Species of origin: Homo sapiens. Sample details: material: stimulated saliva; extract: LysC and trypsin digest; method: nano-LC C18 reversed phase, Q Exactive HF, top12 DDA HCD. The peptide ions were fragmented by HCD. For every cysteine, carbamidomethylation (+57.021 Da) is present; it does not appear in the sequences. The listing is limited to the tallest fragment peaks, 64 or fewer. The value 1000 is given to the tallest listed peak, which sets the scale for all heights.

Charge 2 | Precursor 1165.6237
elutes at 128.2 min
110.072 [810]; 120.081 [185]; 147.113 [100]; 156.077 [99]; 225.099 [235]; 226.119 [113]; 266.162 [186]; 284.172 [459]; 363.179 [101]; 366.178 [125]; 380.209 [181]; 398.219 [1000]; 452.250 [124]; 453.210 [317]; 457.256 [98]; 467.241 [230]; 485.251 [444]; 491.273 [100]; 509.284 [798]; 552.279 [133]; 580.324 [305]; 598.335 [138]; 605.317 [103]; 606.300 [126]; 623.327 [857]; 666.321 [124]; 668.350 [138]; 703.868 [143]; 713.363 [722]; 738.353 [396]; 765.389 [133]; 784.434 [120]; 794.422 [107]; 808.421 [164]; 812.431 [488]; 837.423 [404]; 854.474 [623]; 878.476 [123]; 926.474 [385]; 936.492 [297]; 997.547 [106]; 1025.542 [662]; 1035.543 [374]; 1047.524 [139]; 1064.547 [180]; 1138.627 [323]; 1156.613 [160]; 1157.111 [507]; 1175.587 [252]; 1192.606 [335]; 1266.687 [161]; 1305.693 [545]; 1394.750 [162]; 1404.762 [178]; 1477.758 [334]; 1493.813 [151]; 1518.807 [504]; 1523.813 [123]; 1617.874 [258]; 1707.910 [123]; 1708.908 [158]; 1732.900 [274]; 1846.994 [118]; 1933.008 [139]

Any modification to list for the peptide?
No, there is none to report.

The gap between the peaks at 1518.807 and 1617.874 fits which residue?
Spacing 99.067 -> valine (V), residue mass 99.068.

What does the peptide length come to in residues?
Residues: 20.

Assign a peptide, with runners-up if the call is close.
FIHSLDVNVIQQVVDNPQHK
P(correct): 99%
Not ruled out: none

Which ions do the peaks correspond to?
110.07: imm H | 120.08: imm F | 147.11: y1 | 225.10: internal HS | 226.12: internal PQ | 266.16: y2-H2O | 284.17: y2 | 363.18: internal PQH | 380.21: b3-H2O | 398.22: b3 | 453.21: internal HSLD | 457.26: a4 | 467.24: b4-H2O | 485.25: b4 | 491.27: y4-H2O | 509.28: y4 | 580.32: b5-H2O | 598.34: b5 | 606.30: y5-NH3 | 623.33: y5 | 713.36: b6 | 738.35: y6 | 784.43: a7 | 794.42: b7-H2O | 812.43: b7 | 837.42: y7 | 926.47: b8 | 936.49: y8 | 997.55: a9 | 1025.54: b9 | 1035.54: y18^2 | 1047.52: y9-NH3 | 1064.55: y9 | 1138.63: b10 | 1156.61: precursor-H2O^2 | 1157.11: precursor-NH3^2 | 1175.59: y10-NH3 | 1192.61: y10 | 1266.69: b11 | 1305.69: y11 | 1394.75: b12 | 1404.76: y12 | 1493.81: b13 | 1518.81: y13 | 1617.87: y14 | 1707.91: b15 | 1708.91: b15 M+1 | 1732.90: y15 | 1933.01: y17

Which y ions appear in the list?
y1, y2, y4, y5, y6, y7, y8, y9, y10, y11, y12, y13, y14, y15, y17 and y18.